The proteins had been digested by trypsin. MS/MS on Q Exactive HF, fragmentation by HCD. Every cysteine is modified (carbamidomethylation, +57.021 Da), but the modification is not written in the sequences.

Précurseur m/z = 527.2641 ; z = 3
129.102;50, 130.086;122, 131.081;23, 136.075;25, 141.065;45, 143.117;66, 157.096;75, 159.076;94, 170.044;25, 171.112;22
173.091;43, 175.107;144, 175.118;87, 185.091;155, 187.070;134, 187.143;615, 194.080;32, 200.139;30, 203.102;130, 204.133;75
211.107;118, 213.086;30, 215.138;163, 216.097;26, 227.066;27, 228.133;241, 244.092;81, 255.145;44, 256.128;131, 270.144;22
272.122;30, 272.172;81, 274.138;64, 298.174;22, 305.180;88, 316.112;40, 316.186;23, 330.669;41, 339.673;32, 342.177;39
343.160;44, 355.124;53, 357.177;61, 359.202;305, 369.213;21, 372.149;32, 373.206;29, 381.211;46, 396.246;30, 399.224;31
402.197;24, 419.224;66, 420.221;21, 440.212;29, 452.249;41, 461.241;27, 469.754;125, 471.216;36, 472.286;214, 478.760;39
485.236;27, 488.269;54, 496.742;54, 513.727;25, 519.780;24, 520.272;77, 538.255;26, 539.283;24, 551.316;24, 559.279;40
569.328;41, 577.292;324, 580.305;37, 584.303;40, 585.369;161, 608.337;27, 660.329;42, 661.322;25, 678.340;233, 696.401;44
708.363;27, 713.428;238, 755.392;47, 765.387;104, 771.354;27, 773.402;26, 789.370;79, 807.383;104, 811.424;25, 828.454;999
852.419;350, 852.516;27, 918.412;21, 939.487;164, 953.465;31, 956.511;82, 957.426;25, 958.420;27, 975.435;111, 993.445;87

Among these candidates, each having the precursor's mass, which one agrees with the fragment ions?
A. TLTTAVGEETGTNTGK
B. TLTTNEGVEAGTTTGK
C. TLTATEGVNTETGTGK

TLTTAVGEETGTNTGK, listed as A. Ion types: b and y; matched: 13 for A, 5 for B and 7 for C.

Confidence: very strong, 99%
Peak annotations: 129.102: y1-H2O | 130.086: y1-NH3 | 187.143: a2 | 204.133: y2 | 215.138: b2 | 228.133: int(AVG) | 256.128: int(TTA-H2O) | 274.138: int(TTA) | 298.174: b3-H2O | 305.180: y3 | 316.112: int(GEE) | 316.186: b3 | 330.669: y7-H2O^2 | 339.673: y7^2 | 357.177: int(AVGE) | 373.206: int(TTAV) | 399.224: b4-H2O | 402.197: y4-NH3 | 419.224: y4 | 488.269: b5 | 520.272: y5 | 559.279: y6-H2O | 569.328: b6-H2O | 577.292: y6 | 660.329: y7-H2O | 678.340: y7 | 755.392: b8-H2O | 773.402: b8 | 789.370: y8-H2O | 807.383: y8 | 918.412: y9-H2O | 975.435: y10-H2O | 993.445: y10